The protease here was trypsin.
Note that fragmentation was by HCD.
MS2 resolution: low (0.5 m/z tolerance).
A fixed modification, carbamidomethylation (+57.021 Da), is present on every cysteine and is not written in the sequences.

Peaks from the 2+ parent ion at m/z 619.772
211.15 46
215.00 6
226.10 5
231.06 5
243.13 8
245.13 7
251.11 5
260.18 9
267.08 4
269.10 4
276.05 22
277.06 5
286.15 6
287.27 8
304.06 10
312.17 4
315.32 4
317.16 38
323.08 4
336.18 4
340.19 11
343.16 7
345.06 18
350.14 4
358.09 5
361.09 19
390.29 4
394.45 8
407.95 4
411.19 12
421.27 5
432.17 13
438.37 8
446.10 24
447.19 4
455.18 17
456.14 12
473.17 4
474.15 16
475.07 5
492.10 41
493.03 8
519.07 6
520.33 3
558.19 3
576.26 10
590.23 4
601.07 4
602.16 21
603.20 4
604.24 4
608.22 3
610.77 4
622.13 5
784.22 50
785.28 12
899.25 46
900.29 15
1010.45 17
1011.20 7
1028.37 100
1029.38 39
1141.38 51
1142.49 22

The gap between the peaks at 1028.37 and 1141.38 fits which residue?
A difference of 113.01 is observed; it matches leucine or isoleucine (L/I), residue mass 113.08.

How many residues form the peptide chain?
The peptide is 10 residues long.

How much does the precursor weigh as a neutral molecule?
It comes to 1237.529 Da, via (m/z − 1.00728) × 2.

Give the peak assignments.
211.15,b2
286.15,y2-H2O
304.06,y2
312.17,a3
323.08,b3-NH3
340.19,b3
455.18,b4
474.15,y4-H2O
492.10,y4
493.03,y4 13C
590.23,a5
604.24,y5-NH3
610.77,precursor-H2O²⁺
784.22,y6
785.28,y6 13C
899.25,y7
900.29,y7 13C
1028.37,y8
1029.38,y8 13C
1141.38,y9
1142.49,y9 13C

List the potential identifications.
PLEDYEGMER
Probability correct: 99%

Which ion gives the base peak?
m/z 1028.37 is assigned as y8, that is, the last 8 residues (EDYEGMER), charge 1+.

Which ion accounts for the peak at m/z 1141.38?
It is y9 at m/z 1141.38: the last 9 residues (LEDYEGMER), charge 1+.

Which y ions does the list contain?
y2, y4, y6, y7, y8 and y9.

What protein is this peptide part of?
Actin-like segregation protein (alfA, S5DTP8), residues 38 to 47.